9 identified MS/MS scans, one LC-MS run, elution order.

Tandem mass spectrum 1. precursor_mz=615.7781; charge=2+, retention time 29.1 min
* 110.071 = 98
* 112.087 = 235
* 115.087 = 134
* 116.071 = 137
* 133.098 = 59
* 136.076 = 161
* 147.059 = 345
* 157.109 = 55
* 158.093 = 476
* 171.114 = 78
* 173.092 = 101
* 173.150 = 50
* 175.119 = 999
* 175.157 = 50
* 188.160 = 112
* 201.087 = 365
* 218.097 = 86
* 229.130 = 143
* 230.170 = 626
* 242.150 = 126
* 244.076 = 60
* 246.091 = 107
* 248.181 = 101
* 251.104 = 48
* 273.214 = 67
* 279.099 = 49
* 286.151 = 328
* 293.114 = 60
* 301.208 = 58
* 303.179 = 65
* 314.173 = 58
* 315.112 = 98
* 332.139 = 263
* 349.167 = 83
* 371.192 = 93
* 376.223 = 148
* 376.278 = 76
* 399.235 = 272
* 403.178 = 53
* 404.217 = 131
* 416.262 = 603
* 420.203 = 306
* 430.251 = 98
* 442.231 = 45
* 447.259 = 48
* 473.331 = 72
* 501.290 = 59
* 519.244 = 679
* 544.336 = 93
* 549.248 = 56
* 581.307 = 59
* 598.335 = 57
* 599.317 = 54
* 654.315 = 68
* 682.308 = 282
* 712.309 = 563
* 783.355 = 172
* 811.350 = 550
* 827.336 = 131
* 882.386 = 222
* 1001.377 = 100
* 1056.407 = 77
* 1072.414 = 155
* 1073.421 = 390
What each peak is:
175.12: y1 +R
349.17: y2 +C[+71.0371]
420.20: y3 +A
549.25: y4 +E
712.31: y5 +Y
827.34: y6 +D
404.22: b1 +[+229.1629]-C[+71.0371]
519.24: b2 +D
682.31: b3 +Y
811.35: b4 +E
882.39: b5 +A
157.11: y1-H2O
158.09: y1-NH3
332.14: y2-NH3
403.18: y3-NH3
376.22: a1
654.32: a3
783.36: a4
173.09: int. EA-CO
201.09: int. EA
218.10: int. AC[+71.0371]-CO
246.09: int. AC[+71.0371]
251.10: int. DY-CO
279.10: int. DY
293.11: int. YE
112.09: R-NH3 immonium
136.08: Y immonium
230.17: cleaved tag
Best candidate: [+229.1629]-C[+71.0371]DYEAC[+71.0371]R (confidence 90%)
Taxon: Homo sapiens

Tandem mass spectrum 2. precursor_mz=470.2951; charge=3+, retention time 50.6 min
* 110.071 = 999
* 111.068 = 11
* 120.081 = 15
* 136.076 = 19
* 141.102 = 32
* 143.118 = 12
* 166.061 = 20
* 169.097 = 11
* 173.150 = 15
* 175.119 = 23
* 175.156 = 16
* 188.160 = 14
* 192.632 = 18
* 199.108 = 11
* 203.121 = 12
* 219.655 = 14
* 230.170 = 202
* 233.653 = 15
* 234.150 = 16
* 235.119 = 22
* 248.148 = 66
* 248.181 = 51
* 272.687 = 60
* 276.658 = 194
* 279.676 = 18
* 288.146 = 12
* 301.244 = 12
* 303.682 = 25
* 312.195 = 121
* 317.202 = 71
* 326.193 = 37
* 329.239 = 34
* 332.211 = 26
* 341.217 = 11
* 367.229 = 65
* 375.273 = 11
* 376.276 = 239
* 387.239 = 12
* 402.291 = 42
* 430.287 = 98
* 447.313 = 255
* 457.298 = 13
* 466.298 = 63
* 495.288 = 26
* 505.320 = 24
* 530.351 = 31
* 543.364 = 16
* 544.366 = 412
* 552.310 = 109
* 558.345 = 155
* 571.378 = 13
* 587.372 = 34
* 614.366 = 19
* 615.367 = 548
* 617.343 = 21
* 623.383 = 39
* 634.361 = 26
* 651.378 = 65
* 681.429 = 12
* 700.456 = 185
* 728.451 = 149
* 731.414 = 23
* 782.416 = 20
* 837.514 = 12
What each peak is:
376.28: y1 +K[TMT6plex]
447.31: y2 +A
544.37: y3 +P
272.69: y3^2
681.43: y4 +H
341.22: y4^2
317.20: b1 +[TMT6plex]-S
430.29: b2 +I
558.35: b3 +Q
615.37: b4 +G
728.45: b5 +I
402.29: a2
530.35: a3
587.37: a4
700.46: a5
141.10: int. PA-CO
169.10: int. PA
235.12: int. HP
110.07: H immonium
230.17: cleaved tag
Best candidate: [TMT6plex]-SIQGIHPAK[TMT6plex] (confidence 99%)
Matched intensity: 72% | Cleavages seen: 8 of 8 | Taxon: Homo sapiens

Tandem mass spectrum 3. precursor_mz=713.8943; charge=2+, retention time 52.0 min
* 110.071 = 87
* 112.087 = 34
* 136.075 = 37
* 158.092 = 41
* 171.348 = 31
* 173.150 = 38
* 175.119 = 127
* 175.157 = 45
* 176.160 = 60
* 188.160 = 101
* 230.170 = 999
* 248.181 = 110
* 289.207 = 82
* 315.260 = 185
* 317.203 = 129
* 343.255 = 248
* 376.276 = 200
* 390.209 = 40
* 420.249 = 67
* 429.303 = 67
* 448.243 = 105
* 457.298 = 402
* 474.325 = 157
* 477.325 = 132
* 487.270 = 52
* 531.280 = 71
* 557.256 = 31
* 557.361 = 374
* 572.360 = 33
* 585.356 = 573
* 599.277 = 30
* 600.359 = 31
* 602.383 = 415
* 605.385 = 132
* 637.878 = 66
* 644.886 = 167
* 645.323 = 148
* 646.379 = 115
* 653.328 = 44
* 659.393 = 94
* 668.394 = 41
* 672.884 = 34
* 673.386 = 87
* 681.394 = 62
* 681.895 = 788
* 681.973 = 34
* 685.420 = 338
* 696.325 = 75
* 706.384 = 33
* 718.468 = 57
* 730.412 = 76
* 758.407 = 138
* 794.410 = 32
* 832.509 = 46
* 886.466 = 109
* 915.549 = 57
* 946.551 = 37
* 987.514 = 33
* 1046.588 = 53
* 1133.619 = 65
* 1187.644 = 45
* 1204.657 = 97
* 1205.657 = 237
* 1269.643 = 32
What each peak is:
376.28: y1 +K[TMT6plex]
477.33: y2 +T
605.39: y3 +Q
718.47: y4 +L
832.51: y5 +N
317.20: b1 +[TMT6plex]-S
448.24: b2 +M
915.55: y6-CH4SO
1046.59: y7-CH4SO
531.28: b3-CH4SO
645.32: b4-CH4SO
758.41: b5-CH4SO
886.47: b6-CH4SO
987.51: b7-CH4SO
289.21: a1
420.25: a2
681.90: precursor-CH4SO^2
230.17: cleaved tag
Best candidate: [TMT6plex]-SMM[Oxidation]NLQTK[TMT6plex] (confidence 90%)
Matched intensity: 39% | Cleavages seen: 7 of 7 | Taxon: Homo sapiens

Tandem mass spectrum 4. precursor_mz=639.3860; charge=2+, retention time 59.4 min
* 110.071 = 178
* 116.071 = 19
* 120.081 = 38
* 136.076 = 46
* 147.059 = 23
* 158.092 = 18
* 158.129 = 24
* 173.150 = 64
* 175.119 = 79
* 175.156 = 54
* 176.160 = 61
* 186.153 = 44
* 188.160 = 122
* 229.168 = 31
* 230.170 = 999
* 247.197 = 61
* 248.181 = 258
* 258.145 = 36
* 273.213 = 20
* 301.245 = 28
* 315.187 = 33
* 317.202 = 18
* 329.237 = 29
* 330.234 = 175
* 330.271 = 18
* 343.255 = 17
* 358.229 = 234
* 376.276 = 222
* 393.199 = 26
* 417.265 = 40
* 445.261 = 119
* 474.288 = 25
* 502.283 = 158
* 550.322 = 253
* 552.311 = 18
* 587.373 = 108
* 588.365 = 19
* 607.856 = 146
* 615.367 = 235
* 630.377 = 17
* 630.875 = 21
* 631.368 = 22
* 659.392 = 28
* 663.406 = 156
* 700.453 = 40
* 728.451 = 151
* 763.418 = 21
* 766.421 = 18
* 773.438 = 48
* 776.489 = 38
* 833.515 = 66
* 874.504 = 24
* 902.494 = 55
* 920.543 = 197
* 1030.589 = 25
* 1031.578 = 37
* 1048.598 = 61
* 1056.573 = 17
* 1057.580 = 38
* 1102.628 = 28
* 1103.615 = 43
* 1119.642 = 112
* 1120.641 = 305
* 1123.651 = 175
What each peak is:
376.28: y1 +K[+229.1629]
550.32: y2 +C[+71.0371]
663.41: y3 +L
776.49: y4 +L
833.52: y5 +G
920.54: y6 +S
358.23: b1 +[+229.1629]-Q
445.26: b2 +S
502.28: b3 +G
615.37: b4 +L
728.45: b5 +L
902.49: b6 +C[+71.0371]
330.23: a1
474.29: a3
587.37: a4
700.45: a5
874.50: a6
630.38: precursor-H2O^2
630.88: precursor-NH3^2
258.15: int. SGL
230.17: cleaved tag
Best candidate: [+229.1629]-QSGLLC[+71.0371]K[+229.1629] (confidence 90%)
Taxon: Homo sapiens

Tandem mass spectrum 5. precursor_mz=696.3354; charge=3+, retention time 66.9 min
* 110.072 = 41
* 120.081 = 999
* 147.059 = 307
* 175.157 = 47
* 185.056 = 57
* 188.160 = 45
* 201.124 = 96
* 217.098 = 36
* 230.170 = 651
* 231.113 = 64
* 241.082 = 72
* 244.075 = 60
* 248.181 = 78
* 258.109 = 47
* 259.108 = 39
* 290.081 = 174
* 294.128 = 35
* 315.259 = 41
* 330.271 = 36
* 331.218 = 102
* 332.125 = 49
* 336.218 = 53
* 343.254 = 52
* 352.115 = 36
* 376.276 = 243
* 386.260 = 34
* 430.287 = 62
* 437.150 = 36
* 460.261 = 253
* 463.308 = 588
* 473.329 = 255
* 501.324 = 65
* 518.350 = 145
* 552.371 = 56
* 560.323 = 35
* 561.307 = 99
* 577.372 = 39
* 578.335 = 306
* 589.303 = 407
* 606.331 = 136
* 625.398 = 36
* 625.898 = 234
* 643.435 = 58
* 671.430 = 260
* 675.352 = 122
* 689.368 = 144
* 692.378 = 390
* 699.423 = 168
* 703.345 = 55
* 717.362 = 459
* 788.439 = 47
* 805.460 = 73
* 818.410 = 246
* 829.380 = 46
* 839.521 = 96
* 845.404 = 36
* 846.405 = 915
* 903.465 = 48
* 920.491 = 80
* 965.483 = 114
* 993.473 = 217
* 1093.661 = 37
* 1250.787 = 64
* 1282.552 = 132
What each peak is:
376.28: y1 +K[+229.1629]
463.31: y2 +S
578.34: y3 +D
692.38: y4 +N
805.46: y5 +L
920.49: y6 +D
331.22: b1 +[+229.1629]-T
460.26: b2 +E
589.30: b3 +E
717.36: b4 +Q
846.41: b5 +E
993.47: b6 +F
1282.55: b8 +C[+71.0371]D
560.32: y3-H2O
675.35: y4-NH3
788.44: y5-NH3
903.47: y6-NH3
829.38: b5-NH3
561.31: a3
689.37: a4
818.41: a5
965.48: a6
258.11: int. EQ
290.08: int. C[+71.0371]D
437.15: int. FC[+71.0371]D
120.08: F immonium
230.17: cleaved tag
Best candidate: [+229.1629]-TEEQEFC[+71.0371]DLNDSK[+229.1629] (confidence 90%)
Taxon: Homo sapiens

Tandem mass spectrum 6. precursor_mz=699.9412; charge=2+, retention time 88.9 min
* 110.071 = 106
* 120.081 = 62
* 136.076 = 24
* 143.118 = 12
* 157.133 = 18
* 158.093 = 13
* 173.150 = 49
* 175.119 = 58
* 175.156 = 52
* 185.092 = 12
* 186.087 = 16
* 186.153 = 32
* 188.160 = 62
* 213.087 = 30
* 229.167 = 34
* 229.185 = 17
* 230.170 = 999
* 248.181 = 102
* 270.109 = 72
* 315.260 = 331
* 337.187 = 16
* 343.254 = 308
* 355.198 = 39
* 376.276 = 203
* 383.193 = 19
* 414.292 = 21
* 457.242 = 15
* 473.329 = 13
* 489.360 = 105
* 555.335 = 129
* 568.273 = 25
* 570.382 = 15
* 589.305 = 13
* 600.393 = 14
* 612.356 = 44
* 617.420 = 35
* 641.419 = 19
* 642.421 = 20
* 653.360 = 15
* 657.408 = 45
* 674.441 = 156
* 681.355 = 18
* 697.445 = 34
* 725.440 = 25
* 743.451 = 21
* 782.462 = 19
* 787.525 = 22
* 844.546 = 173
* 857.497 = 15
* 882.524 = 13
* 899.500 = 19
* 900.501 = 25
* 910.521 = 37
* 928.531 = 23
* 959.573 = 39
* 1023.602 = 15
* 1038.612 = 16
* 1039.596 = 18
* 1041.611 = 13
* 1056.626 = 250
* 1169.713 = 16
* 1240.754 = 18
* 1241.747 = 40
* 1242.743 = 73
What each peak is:
376.28: y1 +K[TMT6plex]
489.36: y2 +L
617.42: y3 +Q
674.44: y4 +G
787.53: y5 +I
844.55: y6 +G
959.57: y7 +D
1056.63: y8 +P
343.25: b1 +[TMT6plex]-L
555.34: b3 +PD
612.36: b4 +G
725.44: b5 +I
782.46: b6 +G
910.52: b7 +Q
1023.60: b8 +L
600.39: y3-NH3
657.41: y4-NH3
1038.61: y8-H2O
1039.60: y8-NH3
315.26: a1
697.45: a5
882.52: a7
158.09: int. GQ-CO
185.09: int. PD-CO
186.09: int. GQ
213.09: int. PD
270.11: int. PDG
383.19: int. PDGI
568.27: int. PDGIGQ
230.17: cleaved tag
Best candidate: [TMT6plex]-LPDGIGQLK[TMT6plex] (confidence 99%)
Matched intensity: 75% | Cleavages seen: 8 of 8 | Taxon: Homo sapiens
Likely co-fragmented peptide: [TMT6plex]-IALTDNALIAR, charge 2, m/z 700.43; its peaks: y1 175.12, b2 414.29, b5 743.45, b6 857.50, b7 928.53, b8 1041.61

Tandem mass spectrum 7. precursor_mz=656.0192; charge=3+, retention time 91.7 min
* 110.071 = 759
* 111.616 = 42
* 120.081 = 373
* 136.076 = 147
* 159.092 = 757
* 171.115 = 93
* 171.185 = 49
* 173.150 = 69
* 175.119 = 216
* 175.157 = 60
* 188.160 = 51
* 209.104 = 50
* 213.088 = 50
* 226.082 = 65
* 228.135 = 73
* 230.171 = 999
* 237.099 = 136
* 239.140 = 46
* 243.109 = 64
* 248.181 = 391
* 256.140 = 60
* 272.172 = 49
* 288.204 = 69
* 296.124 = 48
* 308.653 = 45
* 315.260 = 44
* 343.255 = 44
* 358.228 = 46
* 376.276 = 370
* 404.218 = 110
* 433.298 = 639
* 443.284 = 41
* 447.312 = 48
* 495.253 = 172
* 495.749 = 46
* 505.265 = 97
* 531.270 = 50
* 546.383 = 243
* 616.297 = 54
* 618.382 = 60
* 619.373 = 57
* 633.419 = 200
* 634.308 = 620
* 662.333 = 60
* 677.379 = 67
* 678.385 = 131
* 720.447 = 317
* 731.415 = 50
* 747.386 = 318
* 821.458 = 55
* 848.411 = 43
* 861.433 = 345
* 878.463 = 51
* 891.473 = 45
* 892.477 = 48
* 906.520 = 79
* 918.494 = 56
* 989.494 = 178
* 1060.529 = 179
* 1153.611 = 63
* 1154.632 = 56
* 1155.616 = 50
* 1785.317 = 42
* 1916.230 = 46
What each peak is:
376.28: y1 +K[+229.1629]
433.30: y2 +G
546.38: y3 +L
633.42: y4 +S
720.45: y5 +S
906.52: y6 +W
404.22: b1 +[+229.1629]-C[+71.0371]
505.27: b2 +T
634.31: b3 +E
747.39: b4 +L
861.43: b5 +N
989.49: b6 +Q
1060.53: b7 +A
616.30: b3-H2O
171.12: int. LG
228.14: int. LN
243.11: int. NQ
159.09: W immonium
230.17: cleaved tag
Best candidate: [+229.1629]-C[+71.0371]TELNQAWSSLGK[+229.1629] (confidence 90%)
Taxon: Homo sapiens

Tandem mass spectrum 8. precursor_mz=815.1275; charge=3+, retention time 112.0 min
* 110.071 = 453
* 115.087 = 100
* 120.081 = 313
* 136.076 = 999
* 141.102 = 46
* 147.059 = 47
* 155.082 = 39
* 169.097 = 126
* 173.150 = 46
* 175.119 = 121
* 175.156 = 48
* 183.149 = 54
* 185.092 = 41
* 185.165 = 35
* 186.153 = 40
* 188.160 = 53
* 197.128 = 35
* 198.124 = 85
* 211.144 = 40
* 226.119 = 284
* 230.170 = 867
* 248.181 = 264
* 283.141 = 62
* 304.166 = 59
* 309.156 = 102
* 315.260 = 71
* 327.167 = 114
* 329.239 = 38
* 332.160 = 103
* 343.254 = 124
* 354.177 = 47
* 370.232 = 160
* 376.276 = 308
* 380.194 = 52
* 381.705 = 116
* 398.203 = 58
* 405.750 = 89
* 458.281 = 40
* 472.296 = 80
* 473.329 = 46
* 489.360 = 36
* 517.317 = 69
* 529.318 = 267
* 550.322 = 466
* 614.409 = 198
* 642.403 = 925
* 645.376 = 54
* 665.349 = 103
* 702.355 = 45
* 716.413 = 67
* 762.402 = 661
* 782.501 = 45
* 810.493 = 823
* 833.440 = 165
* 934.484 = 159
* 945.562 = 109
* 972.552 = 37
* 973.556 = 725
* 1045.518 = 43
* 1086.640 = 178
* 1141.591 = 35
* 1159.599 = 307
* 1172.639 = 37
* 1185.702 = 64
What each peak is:
376.28: y1 +K[+229.1629]
550.32: y2 +C[+71.0371]
665.35: y3 +D
762.40: y4 +P
381.71: y4^2
833.44: y5 +A
934.48: y6 +T
1159.60: y8 +PQ
343.25: b1 +[+229.1629]-L
472.30: b2 +E
529.32: b3 +G
642.40: b4 +I
810.49: b6 +PA
973.56: b7 +Y
1086.64: b8 +I
1185.70: b9 +V
1045.52: y7-NH3
1141.59: y8-H2O
315.26: a1
614.41: a4
782.50: a6
945.56: a7
141.10: int. PA-CO
169.10: int. PA
183.15: int. IP-CO
197.13: int. VP
198.12: int. PQ-CO
211.14: int. IP
226.12: int. PQ
309.16: int. PQT-H2O
327.17: int. PQT
332.16: int. PAY
398.20: int. PQTA
136.08: Y immonium
230.17: cleaved tag
Best candidate: [+229.1629]-LEGIPAYIVVPQTAPDC[+71.0371]K[+229.1629] (confidence 90%)
Taxon: Homo sapiens

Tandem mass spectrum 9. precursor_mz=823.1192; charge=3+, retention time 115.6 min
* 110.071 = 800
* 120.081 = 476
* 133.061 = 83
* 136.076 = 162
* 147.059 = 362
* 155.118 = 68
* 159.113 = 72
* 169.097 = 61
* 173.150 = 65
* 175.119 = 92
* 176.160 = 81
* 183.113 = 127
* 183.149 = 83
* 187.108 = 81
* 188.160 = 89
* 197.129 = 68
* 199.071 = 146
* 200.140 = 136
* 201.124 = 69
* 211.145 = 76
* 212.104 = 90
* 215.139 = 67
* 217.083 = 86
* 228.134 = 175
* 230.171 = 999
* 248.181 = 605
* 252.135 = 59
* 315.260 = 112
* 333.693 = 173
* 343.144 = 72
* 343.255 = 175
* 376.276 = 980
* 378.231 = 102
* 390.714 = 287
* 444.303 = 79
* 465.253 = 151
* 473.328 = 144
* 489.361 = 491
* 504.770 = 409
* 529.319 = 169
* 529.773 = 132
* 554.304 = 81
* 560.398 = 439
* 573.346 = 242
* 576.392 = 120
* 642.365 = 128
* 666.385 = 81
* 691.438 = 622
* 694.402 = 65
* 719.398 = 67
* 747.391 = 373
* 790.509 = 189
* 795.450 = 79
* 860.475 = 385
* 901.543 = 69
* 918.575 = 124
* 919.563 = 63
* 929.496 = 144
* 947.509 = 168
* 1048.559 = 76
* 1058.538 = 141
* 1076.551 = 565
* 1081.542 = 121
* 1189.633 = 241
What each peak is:
376.28: y1 +K[+229.1629]
489.36: y2 +L
560.40: y3 +A
691.44: y4 +M
790.51: y5 +V
343.26: b1 +[+229.1629]-I
444.30: b2 +T
573.35: b3 +E
747.39: b4 +C[+71.0371]
860.48: b5 +L
947.51: b6 +S
1076.55: b7 +E
1189.63: b8 +L
901.54: y6-NH3
929.50: b6-H2O
1058.54: b7-H2O
315.26: a1
719.40: a4
1048.56: a7
159.11: int. SV-CO
169.10: int. SV-H2O
183.11: int. LS-H2O
187.11: int. SV
199.07: int. SE-H2O
200.14: int. VQ-CO
201.12: int. LS
217.08: int. SE
228.13: int. VQ
230.17: cleaved tag
Best candidate: [+229.1629]-ITEC[+71.0371]LSELC[+71.0371]SVQVMALK[+229.1629] (confidence 90%)
Taxon: Homo sapiens

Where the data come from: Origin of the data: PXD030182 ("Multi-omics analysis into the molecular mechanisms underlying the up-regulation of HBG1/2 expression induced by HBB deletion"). Derived from Homo sapiens. Conditions of this sample: strain: HUDEP2; material: cells; mixed conditions: wild type and HBB knockout. Digestion was done with trypsin. Peptides were fragmented with HCD and the spectra were recorded on LTQ Orbitrap.